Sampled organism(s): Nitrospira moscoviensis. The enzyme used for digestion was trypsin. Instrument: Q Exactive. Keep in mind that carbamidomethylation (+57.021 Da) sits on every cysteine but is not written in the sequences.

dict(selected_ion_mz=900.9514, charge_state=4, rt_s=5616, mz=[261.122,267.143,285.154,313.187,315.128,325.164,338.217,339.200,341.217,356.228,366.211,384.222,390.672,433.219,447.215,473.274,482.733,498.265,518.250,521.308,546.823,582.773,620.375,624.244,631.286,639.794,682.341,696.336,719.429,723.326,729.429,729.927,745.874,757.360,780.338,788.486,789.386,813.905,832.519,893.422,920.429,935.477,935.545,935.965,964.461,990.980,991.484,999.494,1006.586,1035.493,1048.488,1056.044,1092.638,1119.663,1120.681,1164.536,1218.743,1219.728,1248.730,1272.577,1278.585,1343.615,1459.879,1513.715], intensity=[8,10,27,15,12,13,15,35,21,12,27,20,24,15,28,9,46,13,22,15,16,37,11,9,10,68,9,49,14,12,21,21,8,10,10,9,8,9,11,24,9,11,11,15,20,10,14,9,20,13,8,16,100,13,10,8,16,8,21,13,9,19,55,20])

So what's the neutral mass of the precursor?
3599.776 Da, where the mass equals 4 times (m/z − 1.00728).

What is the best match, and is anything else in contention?
HAYHDVGLAAENLVLQATALGLASHQMAGYHVDK
Certainty: firm, 99%

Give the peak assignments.
313.19 = internal-LQA, 315.13 = internal-AEN, 341.22 = internal-VLQ, 390.67 = b7²⁺, 447.22 = b8²⁺, 482.73 = b9²⁺, 498.27 = y4, 518.25 = b10²⁺, 582.77 = b11²⁺, 624.24 = b5, 631.29 = b12-NH3²⁺, 639.79 = b12²⁺, 696.34 = b13²⁺, 723.33 = b6, 745.87 = b14²⁺, 757.36 = y14²⁺, 780.34 = b7, 789.39 = y7, 813.91 = y15²⁺, 893.42 = b8, 920.43 = y8, 964.46 = b9, 990.98 = y19-NH3²⁺, 991.48 = y19-NH3²⁺+i, 999.49 = y19²⁺, 1035.49 = b10, 1048.49 = y9, 1056.04 = y20²⁺, 1164.54 = b11, 1272.58 = y11, 1278.59 = b12, 1343.62 = y12, 1513.72 = y14

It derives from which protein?
Nitroreductase (NITMOv2_0027, A0A0K2G684), residues 104 to 137.